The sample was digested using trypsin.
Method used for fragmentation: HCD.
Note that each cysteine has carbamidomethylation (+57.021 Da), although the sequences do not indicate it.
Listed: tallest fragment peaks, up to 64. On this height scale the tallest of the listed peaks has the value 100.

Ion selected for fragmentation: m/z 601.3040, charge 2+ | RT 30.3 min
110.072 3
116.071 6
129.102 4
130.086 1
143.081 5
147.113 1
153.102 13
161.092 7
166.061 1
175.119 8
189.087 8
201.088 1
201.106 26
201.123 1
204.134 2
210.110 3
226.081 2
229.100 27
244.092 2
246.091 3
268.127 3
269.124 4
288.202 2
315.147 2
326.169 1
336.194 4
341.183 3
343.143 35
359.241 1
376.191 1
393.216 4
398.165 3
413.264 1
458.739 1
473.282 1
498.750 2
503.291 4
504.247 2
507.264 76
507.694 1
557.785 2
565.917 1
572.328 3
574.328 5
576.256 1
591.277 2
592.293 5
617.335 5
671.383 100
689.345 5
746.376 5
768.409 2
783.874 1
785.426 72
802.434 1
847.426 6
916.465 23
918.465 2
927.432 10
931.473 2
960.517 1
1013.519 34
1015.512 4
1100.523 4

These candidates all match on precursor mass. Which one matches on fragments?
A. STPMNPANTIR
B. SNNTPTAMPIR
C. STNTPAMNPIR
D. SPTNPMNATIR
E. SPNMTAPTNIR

Final answer: A, STPMNPANTIR.

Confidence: firm, 99%
Peaks accounted for:
671.38 → y6
507.26 → y9(2+)
785.43 → y7
343.14 → int PMN
1013.52 → y9
229.10 → int PM
201.11 → int PM-28
916.47 → y8
175.12 → y1
189.09 → b2
161.09 → a2
592.29 → precursor-18(2+)
574.33 → y5
393.22 → y7(2+)
336.19 → y6(2+)
503.29 → y4
268.13 → b3-18
246.09 → int MN
288.20 → y2
498.75 → y9-17(2+)
557.79 → y10(2+)
458.74 → y8(2+)